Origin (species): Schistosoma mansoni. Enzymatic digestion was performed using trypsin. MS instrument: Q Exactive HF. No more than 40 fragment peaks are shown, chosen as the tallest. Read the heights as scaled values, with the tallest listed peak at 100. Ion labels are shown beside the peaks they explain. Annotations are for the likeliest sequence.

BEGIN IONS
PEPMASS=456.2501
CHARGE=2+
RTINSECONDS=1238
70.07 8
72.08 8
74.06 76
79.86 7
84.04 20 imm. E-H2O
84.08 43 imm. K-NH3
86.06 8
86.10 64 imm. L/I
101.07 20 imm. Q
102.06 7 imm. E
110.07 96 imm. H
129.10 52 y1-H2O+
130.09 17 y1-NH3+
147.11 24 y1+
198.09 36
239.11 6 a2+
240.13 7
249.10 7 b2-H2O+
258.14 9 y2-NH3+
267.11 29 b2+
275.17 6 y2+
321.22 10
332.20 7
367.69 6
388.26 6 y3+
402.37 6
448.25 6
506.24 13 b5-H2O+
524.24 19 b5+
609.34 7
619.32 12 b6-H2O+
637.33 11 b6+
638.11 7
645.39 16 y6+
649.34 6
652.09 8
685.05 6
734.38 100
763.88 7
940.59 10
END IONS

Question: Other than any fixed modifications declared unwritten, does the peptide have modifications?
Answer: No, nothing to report.

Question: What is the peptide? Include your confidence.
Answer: HEIGSLQK, high

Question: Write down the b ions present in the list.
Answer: b2, b5 and b6.

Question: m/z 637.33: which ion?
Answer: At m/z 637.33: b6+, corresponding to the first 6 residues (HEIGSL), charge 1+.